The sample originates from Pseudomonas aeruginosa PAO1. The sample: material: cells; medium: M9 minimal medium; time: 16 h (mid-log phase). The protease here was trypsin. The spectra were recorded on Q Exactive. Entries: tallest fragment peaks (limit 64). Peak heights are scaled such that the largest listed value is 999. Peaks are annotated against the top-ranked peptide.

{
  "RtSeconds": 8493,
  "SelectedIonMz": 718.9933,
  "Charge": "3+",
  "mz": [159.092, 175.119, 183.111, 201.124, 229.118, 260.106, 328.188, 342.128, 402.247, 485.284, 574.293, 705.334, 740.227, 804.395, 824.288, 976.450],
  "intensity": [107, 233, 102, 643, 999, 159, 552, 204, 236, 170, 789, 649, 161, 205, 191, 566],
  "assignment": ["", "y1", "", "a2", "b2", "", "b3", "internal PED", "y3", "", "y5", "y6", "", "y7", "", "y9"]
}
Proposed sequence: VEVVTPEDYM[+15.9949]GDVMGDLNR
Match confidence: very likely
Modified residues: oxidation on M10
Formula: C90H143N23O34S2
Mass error: -1.3 ppm
Cleavages seen: 8 of 18
Measured neutral mass: 2153.958 Da